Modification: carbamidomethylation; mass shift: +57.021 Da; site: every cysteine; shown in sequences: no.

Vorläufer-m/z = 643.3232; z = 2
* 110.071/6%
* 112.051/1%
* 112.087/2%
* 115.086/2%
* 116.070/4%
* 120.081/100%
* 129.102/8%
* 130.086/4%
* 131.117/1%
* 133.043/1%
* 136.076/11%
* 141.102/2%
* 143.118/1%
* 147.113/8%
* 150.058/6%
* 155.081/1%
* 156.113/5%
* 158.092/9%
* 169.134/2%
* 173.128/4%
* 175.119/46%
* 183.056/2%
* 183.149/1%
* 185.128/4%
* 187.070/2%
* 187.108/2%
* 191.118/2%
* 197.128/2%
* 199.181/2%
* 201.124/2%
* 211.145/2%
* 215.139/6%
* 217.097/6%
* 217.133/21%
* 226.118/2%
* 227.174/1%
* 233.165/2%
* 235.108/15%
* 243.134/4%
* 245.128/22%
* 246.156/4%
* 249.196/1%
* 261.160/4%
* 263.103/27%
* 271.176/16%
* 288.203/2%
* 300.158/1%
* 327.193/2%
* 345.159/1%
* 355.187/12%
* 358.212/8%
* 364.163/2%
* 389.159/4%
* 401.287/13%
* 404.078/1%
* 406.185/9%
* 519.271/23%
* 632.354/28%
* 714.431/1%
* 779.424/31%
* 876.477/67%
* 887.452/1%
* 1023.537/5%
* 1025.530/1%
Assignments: immonium R-NH3 = 112.087, immonium F = 120.081, immonium C(cam) = 133.043, y1-NH3 = 158.092, y1 = 175.119, int II-CO = 199.181, int FP-CO = 217.133, int II = 227.174, int FI-CO = 233.165, a2 = 235.108, int FP = 245.128, y2 = 246.156, int FI = 261.160, b2 = 263.103, int ICA = 345.159, int PFI = 358.212, y3-NH3 = 389.159, y3 = 406.185, y4 = 519.271, y5 = 632.354, y6 = 779.424, y7 = 876.477, y8 = 1023.537
Suggested sequence: FDFPFIICAR
Confidence: near certain, 99%
Close rivals: none in contention
Modifications: only the fixed ones; Monoisotopic mass: 1284.6325 Da; Error: -0.5 ppm

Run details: The study covers Spodoptera frugiperda and Trichoplusia ni. Sample conditions: strain: Sf21; material: cells; extract: tryptic peptides, high pH reversed-phase prefractionated; method: MaxQuant Andromeda peak list, HCD FTMS. For digestion, trypsin was used. Charge deconvolution was applied to those fragments whose charge was readable.